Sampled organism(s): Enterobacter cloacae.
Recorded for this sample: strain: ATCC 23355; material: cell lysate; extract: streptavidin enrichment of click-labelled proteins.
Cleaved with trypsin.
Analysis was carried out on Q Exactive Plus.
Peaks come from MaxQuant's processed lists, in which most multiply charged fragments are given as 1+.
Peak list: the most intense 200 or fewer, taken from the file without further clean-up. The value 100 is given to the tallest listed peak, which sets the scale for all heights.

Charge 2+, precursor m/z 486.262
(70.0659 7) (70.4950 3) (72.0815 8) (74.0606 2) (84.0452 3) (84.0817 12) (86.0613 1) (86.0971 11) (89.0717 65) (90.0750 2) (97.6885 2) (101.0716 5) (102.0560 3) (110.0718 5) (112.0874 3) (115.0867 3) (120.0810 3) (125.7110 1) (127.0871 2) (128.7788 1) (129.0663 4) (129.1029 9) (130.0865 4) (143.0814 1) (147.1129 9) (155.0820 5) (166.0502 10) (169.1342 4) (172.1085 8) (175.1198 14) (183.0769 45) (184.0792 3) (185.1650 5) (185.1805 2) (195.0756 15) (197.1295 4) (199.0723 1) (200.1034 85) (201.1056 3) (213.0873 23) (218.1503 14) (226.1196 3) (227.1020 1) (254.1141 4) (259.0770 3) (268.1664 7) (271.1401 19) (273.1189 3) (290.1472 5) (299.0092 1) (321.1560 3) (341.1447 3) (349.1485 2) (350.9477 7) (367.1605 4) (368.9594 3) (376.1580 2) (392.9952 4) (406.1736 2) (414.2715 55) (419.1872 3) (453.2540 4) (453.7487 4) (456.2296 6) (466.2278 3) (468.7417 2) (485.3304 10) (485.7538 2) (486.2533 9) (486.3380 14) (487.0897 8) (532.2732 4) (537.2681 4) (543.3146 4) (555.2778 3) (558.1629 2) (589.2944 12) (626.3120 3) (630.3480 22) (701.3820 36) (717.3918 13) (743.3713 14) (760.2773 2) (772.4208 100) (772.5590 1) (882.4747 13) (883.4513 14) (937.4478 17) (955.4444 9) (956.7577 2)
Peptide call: AQAASEPVAK, 0.99
Mods: none; Elemental formula: C41H70N12O15; Theoretical neutral mass: 970.5084 Da; Measured neutral mass: 970.509 Da
Marked peaks: 147.1129 (y1) | 218.1503 (y2) | 414.2715 (y4) | 543.3146 (y5) | 630.3480 (y6) | 701.3820 (y7) | 772.4208 (y8) | 200.1034 (b2) | 271.1401 (b3) | 129.1029 (y1-H2O) | 130.0865 (y1-NH3) | 882.4747 (y9-H2O) | 883.4513 (y9-NH3) | 183.0769 (b2-NH3) | 254.1141 (b3-NH3) | 172.1085 (a2) | 115.0867 (int(AA-CO)) | 143.0814 (int(AA)) | 169.1342 (int(PV-CO)) | 197.1295 (int(PV)) | 227.1020 (int(EP)) | 268.1664 (int(PVA)) | 70.0659 (Imm-P) | 72.0815 (Imm-V) | 84.0452 (Imm-E-H2O) | 84.0817 (Imm-K-NH3) | 101.0716 (Imm-Q) | 102.0560 (Imm-E) | 184.0792 (b2-NH3 13C) | 201.1056 (b2 13C)